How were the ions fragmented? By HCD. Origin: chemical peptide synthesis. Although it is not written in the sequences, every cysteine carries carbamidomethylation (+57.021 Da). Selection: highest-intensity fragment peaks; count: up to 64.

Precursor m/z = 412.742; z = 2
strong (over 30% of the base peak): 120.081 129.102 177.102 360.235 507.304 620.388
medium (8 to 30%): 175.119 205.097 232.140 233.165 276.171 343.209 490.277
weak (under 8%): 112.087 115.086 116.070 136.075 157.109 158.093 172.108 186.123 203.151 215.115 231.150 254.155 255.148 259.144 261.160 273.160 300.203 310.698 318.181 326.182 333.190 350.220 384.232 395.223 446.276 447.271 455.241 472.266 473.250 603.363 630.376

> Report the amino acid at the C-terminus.
R, arginine.

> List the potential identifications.
GFLFKGR (99%)

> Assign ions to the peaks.
* 175.12 = y1
* 232.14 = y2
* 360.24 = y3
* 507.30 = y4
* 254.16 = y4^2
* 620.39 = y5
* 310.70 = y5^2
* 384.23 = y6^2
* 205.10 = b2
* 318.18 = b3
* 157.11 = y1-H2O
* 158.09 = y1-NH3
* 215.12 = y2-NH3
* 343.21 = y3-NH3
* 490.28 = y4-NH3
* 603.36 = y5-NH3
* 177.10 = a2
* 186.12 = KG internal
* 233.17 = FL-CO internal
* 261.16 = FL internal
* 276.17 = FK internal
* 333.19 = FKG internal
* 446.28 = LFKG internal
* 112.09 = imm R-NH3
* 120.08 = imm F

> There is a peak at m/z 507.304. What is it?
m/z 507.304: y4, the last 4 residues (FKGR), charge 1+.

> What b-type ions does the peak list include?
b2 and b3.